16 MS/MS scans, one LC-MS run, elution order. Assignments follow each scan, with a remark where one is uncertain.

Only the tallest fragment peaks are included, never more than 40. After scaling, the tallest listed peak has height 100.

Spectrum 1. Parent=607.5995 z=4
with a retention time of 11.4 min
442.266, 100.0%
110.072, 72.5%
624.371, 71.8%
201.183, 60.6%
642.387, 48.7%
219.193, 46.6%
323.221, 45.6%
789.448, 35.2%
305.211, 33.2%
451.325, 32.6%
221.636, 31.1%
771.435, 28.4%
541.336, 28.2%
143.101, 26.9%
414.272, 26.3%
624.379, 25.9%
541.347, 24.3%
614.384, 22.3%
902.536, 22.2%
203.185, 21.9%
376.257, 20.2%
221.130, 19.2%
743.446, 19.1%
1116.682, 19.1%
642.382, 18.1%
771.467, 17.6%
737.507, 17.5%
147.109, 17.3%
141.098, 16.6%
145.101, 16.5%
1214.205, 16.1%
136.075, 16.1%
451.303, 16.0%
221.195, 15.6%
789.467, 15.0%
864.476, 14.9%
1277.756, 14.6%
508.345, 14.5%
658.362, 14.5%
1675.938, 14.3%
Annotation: nothing assigned
Ranked matches: no reliable match

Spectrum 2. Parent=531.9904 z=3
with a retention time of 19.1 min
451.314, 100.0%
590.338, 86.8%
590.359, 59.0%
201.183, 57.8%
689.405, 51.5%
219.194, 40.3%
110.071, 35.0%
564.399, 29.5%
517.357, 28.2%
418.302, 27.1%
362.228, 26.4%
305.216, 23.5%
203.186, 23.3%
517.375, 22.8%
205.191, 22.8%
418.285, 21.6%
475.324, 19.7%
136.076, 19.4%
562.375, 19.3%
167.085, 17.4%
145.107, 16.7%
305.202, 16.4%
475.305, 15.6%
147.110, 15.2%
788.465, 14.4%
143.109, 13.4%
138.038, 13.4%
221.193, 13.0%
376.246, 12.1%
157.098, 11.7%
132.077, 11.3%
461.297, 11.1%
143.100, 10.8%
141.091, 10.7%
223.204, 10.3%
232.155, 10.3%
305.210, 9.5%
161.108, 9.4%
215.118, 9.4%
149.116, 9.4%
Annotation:
y1: 451.314
b3: 590.338
b4: 689.405
y2: 564.399
b1: 362.228
b2: 475.305
b5: 788.465
cleaved tag: 305.210
Ranked matches:
* (itraq8)-GLN(deam)VVNQIK(itraq8) (99%)
Monoisotopic mass: 1592.9711 Da | Precursor mass error: -13.6 ppm | Residues whose order the peaks leave open: N6-Q7

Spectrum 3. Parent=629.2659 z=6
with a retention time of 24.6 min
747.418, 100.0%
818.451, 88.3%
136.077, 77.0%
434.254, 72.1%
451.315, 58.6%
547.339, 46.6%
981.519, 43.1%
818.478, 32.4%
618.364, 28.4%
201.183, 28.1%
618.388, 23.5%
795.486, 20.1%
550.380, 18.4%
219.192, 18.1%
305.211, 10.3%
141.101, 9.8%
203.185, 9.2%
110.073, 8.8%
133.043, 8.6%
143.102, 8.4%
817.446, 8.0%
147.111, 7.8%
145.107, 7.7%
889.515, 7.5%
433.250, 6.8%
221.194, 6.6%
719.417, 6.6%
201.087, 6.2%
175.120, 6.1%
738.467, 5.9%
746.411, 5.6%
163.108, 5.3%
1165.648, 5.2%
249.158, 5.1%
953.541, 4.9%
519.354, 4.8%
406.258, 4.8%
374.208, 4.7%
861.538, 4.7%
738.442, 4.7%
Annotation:
imm(Y): 136.077
cleaved tag: 305.211
imm(H): 110.073
imm(C(cam)): 133.043
b5: 889.515
y1: 175.120
b7: 1165.648
Ranked matches:
* (itraq8)-RAPPYFEC(cam)VC(cam)VDTFDHC(cam)PASC(cam)NSC(cam)VC(cam)TR as its M+1 isotope (45%)
* (itraq8)-RAPPYFEC(cam)VC(cam)VDTFDHC(cam)PASC(cam)N(deam)SC(cam)VC(cam)TR (15%)
* something else (40%)

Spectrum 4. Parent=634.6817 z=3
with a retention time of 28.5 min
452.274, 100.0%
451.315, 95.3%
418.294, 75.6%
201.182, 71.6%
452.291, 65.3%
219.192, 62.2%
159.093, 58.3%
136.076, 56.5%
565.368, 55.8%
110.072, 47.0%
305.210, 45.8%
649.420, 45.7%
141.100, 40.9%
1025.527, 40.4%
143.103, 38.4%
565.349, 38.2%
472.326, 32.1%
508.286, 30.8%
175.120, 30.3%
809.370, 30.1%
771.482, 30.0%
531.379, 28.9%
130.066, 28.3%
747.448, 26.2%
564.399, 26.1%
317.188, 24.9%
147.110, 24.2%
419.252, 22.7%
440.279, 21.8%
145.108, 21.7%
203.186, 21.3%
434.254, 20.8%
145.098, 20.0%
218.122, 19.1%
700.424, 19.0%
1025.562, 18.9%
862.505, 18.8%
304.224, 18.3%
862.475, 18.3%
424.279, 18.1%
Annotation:
b1: 452.274
imm(H): 110.072
y4: 472.326
y1: 175.120
y7: 771.482
y6: 700.424
a1: 424.279
Ranked matches:
* (itraq8)-FPNGTN(deam)GHALDILAR as its M+1 isotope (35%)
* (itraq8)-FPNGTNGHALDILAR as its M+2 isotope (15%)
* (itraq8)-FPN(deam)GTNGHALDILAR as its M+1 isotope (15%)
* something else (35%)

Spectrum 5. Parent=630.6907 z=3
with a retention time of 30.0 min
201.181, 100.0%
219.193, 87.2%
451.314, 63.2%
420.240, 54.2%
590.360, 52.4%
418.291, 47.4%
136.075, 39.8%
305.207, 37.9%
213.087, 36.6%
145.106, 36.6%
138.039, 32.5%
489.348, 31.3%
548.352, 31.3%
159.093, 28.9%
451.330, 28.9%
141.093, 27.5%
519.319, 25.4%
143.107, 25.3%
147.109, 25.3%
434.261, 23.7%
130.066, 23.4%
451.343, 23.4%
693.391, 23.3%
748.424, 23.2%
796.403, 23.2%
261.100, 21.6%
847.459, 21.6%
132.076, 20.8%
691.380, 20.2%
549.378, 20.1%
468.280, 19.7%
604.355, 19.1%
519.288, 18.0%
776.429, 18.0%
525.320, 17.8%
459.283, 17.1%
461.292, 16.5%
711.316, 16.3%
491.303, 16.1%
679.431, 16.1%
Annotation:
y1: 451.314
imm(Y): 136.075
b5: 796.403
y3: 679.431
Ranked matches:
* (itraq8)-GYEAAFGPIDLK(itraq8) as its M+1 isotope (25%)
* something else (75%)

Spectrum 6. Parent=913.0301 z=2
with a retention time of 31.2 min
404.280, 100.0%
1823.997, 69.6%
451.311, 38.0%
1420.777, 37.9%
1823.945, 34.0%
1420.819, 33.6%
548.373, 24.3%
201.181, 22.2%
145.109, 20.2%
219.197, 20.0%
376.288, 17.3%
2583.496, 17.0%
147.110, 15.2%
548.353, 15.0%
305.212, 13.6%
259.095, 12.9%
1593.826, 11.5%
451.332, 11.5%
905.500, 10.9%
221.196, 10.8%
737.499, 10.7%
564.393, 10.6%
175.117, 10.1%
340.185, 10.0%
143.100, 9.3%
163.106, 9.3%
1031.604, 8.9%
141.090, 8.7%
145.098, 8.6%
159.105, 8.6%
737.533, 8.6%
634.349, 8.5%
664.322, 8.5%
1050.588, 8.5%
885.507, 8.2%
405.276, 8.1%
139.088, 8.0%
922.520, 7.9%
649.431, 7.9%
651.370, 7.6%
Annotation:
b1: 404.280
y1: 451.311
y10: 1420.819
a1: 376.288
cleaved tag: 305.212
y2: 564.393
int PIE: 340.185
Ranked matches:
* (itraq8)-VPIEVTMGELK(itraq8) as its M+1 isotope (30%)
* something else (70%)

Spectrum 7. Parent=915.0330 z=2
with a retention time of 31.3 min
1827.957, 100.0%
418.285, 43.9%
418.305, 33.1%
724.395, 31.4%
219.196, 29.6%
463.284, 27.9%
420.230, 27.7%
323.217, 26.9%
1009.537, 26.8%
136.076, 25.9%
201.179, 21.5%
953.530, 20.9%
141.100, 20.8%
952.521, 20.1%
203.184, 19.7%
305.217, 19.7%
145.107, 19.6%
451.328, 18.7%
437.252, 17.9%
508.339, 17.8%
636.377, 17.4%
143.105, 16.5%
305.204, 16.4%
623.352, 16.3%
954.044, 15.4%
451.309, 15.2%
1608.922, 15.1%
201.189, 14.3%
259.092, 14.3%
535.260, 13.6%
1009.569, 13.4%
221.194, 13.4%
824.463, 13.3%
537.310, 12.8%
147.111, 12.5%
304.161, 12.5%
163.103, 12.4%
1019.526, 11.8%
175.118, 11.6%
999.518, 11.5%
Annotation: nothing assigned
Ranked matches: unknown

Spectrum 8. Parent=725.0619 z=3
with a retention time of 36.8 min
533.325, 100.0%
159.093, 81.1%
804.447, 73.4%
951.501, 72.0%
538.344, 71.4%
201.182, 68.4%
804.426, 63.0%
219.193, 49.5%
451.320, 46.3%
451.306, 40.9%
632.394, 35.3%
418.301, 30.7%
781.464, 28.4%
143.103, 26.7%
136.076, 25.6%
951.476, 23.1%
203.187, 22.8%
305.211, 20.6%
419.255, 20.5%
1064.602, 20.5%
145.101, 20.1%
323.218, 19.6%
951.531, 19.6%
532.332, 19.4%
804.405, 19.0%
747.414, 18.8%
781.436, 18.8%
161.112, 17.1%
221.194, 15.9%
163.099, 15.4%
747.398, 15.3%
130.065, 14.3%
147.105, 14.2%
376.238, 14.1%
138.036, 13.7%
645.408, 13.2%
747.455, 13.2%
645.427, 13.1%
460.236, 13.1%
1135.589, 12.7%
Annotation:
b2: 533.325
imm(W): 159.093
b5: 804.447
b6: 951.501
y2: 538.344
y1: 451.320
b3: 632.394
b1: 418.301
y4: 781.464
cleaved tag: 305.211
b7: 1064.602
b4: 747.414
Ranked matches:
* (itraq8)-LDVN(deam)GFLAEQGWSK(itraq8) (99%)
Monoisotopic mass: 2172.1676 Da | Precursor mass error: -1.7 ppm | Residues whose order the peaks leave open: A8-Q10, G11-W12

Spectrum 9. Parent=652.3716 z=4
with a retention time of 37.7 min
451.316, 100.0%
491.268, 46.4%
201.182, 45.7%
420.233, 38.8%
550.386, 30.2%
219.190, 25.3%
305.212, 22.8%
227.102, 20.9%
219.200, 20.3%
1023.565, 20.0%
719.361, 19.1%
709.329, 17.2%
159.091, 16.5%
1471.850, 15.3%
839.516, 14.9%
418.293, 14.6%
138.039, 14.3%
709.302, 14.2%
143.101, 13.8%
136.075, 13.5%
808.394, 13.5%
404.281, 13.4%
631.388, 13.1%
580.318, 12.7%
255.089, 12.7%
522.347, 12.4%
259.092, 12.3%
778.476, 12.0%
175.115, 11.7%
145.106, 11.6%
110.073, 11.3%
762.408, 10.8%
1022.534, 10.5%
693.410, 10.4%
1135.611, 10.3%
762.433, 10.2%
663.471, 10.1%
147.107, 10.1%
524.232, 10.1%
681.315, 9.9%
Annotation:
y1: 451.316
y2: 550.386
cleaved tag: 305.212
y11: 1471.850
b3: 580.318
b4: 693.410
b5-H2O: 762.433
y3: 663.471
int PPEAE: 524.232
Ranked matches:
* (itraq8)-SSTISLELPPEAEN(deam)AVLVK(itraq8) (50%)
* (itraq8)-SSTISLELPPEAENAVLVK(itraq8) as its M+1 isotope (40%)

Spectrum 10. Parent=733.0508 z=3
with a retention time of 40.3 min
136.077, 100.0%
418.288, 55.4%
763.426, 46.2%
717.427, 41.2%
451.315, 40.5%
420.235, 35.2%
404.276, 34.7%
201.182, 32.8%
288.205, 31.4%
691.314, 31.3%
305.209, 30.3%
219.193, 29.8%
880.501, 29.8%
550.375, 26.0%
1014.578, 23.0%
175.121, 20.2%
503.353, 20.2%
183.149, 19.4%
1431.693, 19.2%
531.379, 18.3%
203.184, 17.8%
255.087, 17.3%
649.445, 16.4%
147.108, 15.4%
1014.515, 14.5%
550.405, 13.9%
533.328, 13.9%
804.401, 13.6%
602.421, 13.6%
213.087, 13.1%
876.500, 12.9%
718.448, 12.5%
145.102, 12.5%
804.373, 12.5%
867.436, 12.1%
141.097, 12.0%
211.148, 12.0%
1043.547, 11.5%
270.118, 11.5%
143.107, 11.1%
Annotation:
imm(Y): 136.077
b1: 404.276
y6: 691.314
y1: 175.121
b2: 503.353
y7: 804.401
b5-H2O: 876.500
Ranked matches:
* (itraq8)-VVLDYSSDPLITD(-h2o)GNFR (20%)
* (itraq8)-VVLDYSSDPLIT(-h2o)DGNFR (15%)
* something else (65%)

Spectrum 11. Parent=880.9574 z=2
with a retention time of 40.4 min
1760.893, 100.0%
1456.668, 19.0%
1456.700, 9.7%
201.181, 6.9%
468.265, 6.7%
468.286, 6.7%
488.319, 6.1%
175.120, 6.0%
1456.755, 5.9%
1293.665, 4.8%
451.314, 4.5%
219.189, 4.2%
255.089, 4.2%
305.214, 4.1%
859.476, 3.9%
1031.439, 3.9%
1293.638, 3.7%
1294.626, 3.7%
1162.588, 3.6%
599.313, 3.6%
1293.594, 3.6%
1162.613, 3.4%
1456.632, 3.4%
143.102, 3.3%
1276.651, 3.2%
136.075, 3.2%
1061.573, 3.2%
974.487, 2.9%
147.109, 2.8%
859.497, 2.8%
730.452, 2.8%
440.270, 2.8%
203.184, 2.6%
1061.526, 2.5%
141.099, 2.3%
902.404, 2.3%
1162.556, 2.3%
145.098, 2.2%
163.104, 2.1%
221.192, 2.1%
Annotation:
y4: 488.319
y1: 175.120
cleaved tag: 305.214
y11: 1293.638
y10: 1162.588
b2: 599.313
imm(Y): 136.075
y7: 859.497
y6: 730.452
Ranked matches:
* (itraq8)-YMTSDEIESILR (90%)
Monoisotopic mass: 1759.8969 Da | Precursor mass error: +1.9 ppm | Residues whose order the peaks leave open: T3-D5, I7-E8, S9-L11

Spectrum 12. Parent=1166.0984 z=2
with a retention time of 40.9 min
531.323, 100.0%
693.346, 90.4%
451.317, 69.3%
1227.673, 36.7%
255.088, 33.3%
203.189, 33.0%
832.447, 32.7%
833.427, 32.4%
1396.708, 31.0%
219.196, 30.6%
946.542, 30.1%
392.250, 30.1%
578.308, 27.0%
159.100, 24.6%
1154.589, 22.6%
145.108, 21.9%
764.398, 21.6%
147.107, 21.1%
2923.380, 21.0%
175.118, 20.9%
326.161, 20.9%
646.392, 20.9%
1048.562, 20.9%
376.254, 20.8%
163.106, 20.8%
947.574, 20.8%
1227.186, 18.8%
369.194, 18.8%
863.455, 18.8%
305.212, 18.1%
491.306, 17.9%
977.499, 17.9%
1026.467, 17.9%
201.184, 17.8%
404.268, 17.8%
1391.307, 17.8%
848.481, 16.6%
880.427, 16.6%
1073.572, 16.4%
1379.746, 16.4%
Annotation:
y5: 531.323
b3: 693.346
y8: 832.447
b1: 392.250
b4: 764.398
y1: 175.118
b5: 863.455
cleaved tag: 305.212
Ranked matches:
* (itraq8)-SWN(deam)AVYSTAVDSVDGVVTR (85%)
* something else (15%)
Monoisotopic mass: 2330.1697 Da | Precursor mass error: +5.4 ppm | Residues whose order the peaks leave open: W2-N3, Y6-D11, S12-D14, G15-T18

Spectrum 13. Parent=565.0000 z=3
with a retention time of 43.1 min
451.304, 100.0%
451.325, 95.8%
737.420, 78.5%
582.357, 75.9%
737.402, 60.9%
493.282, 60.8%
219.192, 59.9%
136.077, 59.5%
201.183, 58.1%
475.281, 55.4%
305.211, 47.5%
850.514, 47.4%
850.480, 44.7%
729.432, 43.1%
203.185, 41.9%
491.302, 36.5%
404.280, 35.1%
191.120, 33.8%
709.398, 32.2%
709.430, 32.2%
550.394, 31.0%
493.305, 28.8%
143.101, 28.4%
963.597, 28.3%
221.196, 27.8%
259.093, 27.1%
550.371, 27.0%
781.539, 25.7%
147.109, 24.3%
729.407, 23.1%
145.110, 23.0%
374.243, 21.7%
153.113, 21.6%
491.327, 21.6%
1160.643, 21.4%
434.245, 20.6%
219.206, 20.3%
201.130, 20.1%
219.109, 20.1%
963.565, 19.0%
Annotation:
y1: 451.325
b4: 737.420
y2: 582.357
b2-H2O: 475.281
b5: 850.514
y3: 729.432
a4: 709.430
b2: 493.305
b6: 963.597
Ranked matches:
* (itraq8)-STPFILFMK(itraq8) as its M+1 isotope (99%)
Monoisotopic mass: 1690.9942 Da | Residues whose order the peaks leave open: S1-T2, P3-F4

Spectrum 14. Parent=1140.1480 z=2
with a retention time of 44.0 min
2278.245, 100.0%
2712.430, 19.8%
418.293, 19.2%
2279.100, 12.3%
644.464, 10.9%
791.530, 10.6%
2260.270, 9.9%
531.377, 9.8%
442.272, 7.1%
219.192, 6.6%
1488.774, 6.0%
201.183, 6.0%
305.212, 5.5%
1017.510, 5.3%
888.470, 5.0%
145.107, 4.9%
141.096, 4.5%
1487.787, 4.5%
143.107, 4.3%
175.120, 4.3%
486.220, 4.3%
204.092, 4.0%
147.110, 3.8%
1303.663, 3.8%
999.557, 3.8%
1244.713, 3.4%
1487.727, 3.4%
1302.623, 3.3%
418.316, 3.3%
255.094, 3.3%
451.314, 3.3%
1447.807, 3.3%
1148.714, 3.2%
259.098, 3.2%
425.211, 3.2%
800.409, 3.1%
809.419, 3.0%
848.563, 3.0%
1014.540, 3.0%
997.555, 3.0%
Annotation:
b1: 418.293
b3: 644.464
b4: 791.530
b2: 531.377
y4: 442.272
cleaved tag: 305.212
y11: 1017.510
y10: 888.470
y1: 175.120
y17: 1487.727
b9: 1148.714
b5: 848.563
Ranked matches:
* (itraq8)-LILFGGATAIEGGSSSAPGIR as its M+1 isotope (99%)
Monoisotopic mass: 2277.2636 Da | Residues whose order the peaks leave open: G6-A9, G12-A17, P18-I20

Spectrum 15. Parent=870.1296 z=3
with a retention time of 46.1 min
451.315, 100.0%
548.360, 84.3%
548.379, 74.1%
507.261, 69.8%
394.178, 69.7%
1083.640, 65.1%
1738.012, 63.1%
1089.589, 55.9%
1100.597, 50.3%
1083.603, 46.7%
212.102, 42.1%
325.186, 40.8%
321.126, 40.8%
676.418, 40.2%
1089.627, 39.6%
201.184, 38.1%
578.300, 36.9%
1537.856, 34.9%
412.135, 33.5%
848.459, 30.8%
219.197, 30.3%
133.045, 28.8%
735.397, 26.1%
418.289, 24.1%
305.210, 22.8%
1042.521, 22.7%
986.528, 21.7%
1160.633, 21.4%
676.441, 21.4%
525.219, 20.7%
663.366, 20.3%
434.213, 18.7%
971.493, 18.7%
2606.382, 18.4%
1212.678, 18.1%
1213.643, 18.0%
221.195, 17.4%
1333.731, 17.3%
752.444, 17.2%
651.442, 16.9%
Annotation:
y1: 451.315
y17-NH3²⁺: 1100.597
y4: 676.418
b5: 848.459
b4: 735.397
cleaved tag: 305.210
Ranked matches:
* (itraq8)-SDDLLLNLQEMNLEPAGK(itraq8) (30%)
* something else (70%)

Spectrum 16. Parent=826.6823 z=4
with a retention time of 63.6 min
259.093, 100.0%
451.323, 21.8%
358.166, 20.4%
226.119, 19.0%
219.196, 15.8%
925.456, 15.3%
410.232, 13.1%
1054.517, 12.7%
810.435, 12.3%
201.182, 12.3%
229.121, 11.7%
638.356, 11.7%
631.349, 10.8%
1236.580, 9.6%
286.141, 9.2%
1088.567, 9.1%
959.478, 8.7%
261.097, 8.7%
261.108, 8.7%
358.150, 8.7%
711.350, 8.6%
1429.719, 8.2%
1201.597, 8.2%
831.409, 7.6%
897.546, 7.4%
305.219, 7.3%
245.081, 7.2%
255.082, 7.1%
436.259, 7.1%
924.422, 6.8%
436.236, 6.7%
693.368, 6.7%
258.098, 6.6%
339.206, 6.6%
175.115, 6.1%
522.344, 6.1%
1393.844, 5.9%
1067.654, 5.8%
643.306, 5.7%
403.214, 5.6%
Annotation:
y5: 631.349
y8: 959.478
y12: 1429.719
y10: 1201.597
y7: 831.409
b1: 436.259
Ranked matches:
* (itraq8)-MSASVDEVNVPGSLALDLIEQAEVEVER (60%)
* (itraq8)-MSHWERTTSARAMAIVYEQHYK(itraq8) (5%)
* something else (35%)

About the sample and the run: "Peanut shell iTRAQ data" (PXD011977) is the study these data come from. Source species: Arachis hypogaea. Proteomic identification and quantitation of peanut shells under different treatment conditions. Samples were iTRAQ-labelled, pooled into two multiplexed sets, and each set was separated into high-pH reversed-phase fractions analysed by LC-MS/MS. Experimental condition: run type: fraction series; material: shell; extract: high-pH reversed-phase peptide fraction; itraq channels: mixed treatment conditions. The protease used was trypsin. Spectra from TripleTOF 5600.